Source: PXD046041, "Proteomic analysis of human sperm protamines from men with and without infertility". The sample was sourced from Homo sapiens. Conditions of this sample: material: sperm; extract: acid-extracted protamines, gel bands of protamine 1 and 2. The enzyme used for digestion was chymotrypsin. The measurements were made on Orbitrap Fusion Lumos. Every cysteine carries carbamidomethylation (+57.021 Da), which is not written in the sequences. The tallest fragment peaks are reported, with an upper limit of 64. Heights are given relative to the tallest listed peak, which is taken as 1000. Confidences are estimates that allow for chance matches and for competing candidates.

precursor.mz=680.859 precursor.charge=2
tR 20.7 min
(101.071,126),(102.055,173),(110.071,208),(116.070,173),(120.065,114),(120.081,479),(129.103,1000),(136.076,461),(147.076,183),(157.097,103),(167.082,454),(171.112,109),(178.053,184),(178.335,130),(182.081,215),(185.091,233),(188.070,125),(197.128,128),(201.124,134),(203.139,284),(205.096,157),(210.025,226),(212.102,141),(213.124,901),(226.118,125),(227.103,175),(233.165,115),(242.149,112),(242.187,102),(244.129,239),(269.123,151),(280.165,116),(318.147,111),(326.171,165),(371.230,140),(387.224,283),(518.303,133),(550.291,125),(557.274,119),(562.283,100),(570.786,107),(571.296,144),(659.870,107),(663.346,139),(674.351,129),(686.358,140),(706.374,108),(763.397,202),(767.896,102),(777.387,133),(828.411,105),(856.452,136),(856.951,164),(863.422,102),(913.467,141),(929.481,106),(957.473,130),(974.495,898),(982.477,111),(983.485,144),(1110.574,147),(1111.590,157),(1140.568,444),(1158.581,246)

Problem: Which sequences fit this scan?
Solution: KLEFSTGPNPSIA
Confidence: firm

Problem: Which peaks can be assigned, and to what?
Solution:
* 102.055 = immonium E
* 120.081 = immonium F
* 203.139 = y2
* 242.187 = b2
* 269.123 = GPN internal
* 371.230 = b3
* 387.224 = y4
* 518.303 = b4
* 570.786 = b11-18^2
* 706.374 = b6
* 763.397 = b7
* 957.473 = b9-17
* 974.495 = b9
* 1140.568 = b11-18
* 1158.581 = b11

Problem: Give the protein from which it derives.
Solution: Protein-glutamine gamma-glutamyltransferase 4 (TGM4, P49221), residues 59 to 71.

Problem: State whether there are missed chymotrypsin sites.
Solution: Total missed: 2 (after L2 and F4).